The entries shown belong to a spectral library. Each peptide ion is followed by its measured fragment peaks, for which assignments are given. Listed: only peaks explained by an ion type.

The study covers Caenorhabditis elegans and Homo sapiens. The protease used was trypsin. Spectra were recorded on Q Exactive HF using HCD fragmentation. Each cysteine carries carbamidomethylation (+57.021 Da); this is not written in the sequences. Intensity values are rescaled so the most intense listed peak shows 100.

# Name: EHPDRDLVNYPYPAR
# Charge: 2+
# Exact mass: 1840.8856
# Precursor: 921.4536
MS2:
	136.08 , 11 (imm(Y))
	141.10 , 4 (internal PA-CO)
	169.10 , 8 (internal PA)
	175.12 , 48 (y1)
	239.11 , 7 (a2)
	249.10 , 24 (b2-H2O)
	267.11 , 34 (b2)
	326.18 , 27 (y3-NH3)
	343.21 , 11 (y3)
	603.32 , 12 (y5)
	620.30 , 5 (b10²⁺)
	668.82 , 5 (b11²⁺)
	673.85 , 7 (y11-NH3²⁺)
	682.36 , 63 (y11²⁺)
	750.32 , 12 (b6)
	766.39 , 8 (y6)
	779.89 , 6 (y13-NH3²⁺)
	788.39 , 30 (y13²⁺)
	847.92 , 6 (y14-H2O²⁺)
	848.42 , 12 (y14-NH3²⁺)
	856.93 , 100 (y14²⁺)
	880.44 , 8 (y7)
	912.45 , 96 (p-H2O²⁺)
	979.49 , 10 (y8)
	1092.59 , 21 (y9)
	1189.61 , 8 (y10-H2O)
	1207.61 , 7 (y10)
	1239.58 , 8 (b10)
	1471.70 , 6 (a12)
	1499.71 , 9 (b12)
	1558.76 , 22 (y13-NH3)
	1667.78 , 9 (b14)
Posterior probability: 99%

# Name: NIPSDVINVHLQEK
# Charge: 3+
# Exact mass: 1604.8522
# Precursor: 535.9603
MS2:
	129.10 , 18 (y1-H2O)
	130.09 , 11 (y1-NH3)
	147.11 , 22 (y1)
	200.14 , 100 (a2)
	228.13 , 14 (b2)
	258.14 , 6 (y2-H2O)
	276.16 , 5 (y2)
	282.11 , 6 (internal PSD-H2O)
	300.12 , 29 (internal PSD)
	302.13 , 6 (internal SDV)
	351.18 , 4 (internal NVH)
	371.19 , 16 (internal LQE)
	386.20 , 4 (y3-H2O)
	387.19 , 5 (y3-NH3)
	399.19 , 16 (internal PSDV)
	404.21 , 5 (y3)
	460.25 , 4 (y12³⁺)
	464.26 , 6 (internal INVH)
	517.30 , 9 (y4)
	540.31 , 3 (y9²⁺)
	641.35 , 3 (y11²⁺)
	654.36 , 15 (y5)
	689.87 , 3 (y12²⁺)
	753.42 , 4 (y6)
	867.47 , 12 (y7)
	980.56 , 11 (y8)
	1079.61 , 3 (y9)
	1194.65 , 3 (y10)
	1281.68 , 5 (y11)
Posterior probability: 99%

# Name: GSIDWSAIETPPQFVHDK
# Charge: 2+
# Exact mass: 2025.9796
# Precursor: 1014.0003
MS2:
	147.11 , 18 (y1)
	159.09 , 38 (imm(W))
	240.13 , 18 (b3-H2O)
	262.14 , 10 (y2)
	298.14 , 7 (internal SID-H2O)
	316.15 , 9 (internal SID)
	355.16 , 8 (b4-H2O)
	373.17 , 20 (b4)
	399.20 , 29 (y3)
	498.27 , 14 (y4)
	645.33 , 11 (y5)
	706.37 , 9 (internal PPQFVH)
	717.32 , 12 (b7)
	870.44 , 11 (y7)
	949.50 , 10 (y8-H2O)
	967.50 , 100 (y8)
	1068.54 , 24 (y9)
	1179.57 , 15 (y10-H2O)
	1197.59 , 19 (y10)
	1310.67 , 20 (y11)
	1381.71 , 21 (y12)
	1468.74 , 18 (y13)
Posterior probability: 99%